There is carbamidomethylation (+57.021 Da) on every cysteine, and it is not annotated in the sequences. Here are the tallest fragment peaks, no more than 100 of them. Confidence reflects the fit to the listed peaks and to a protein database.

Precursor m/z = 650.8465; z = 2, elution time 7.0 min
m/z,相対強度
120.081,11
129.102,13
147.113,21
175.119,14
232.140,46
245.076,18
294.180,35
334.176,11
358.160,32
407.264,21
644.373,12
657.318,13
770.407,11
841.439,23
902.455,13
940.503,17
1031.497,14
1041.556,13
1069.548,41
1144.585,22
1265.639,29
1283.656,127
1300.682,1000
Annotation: y1 175.119; y2 232.140; y6 644.373; b5 657.318; b6 770.407; b7 841.439; y8 902.455; b8 940.503; y9 1031.497; a9 1041.556; b9 1069.548; y10 1144.585; precursor 1300.682
Shortlist:
1. RLEEELAVEGR: 90%
PTMs: none
Error: +0.1 ppm
Explained intensity: 80%
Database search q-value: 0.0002
Neutral mass: 1299.678 Da

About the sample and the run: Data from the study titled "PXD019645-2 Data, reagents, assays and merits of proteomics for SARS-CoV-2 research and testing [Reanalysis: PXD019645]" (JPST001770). Digestion enzyme: trypsin. The mass spectrometer used for acquisition was Orbitrap Fusion Lumos.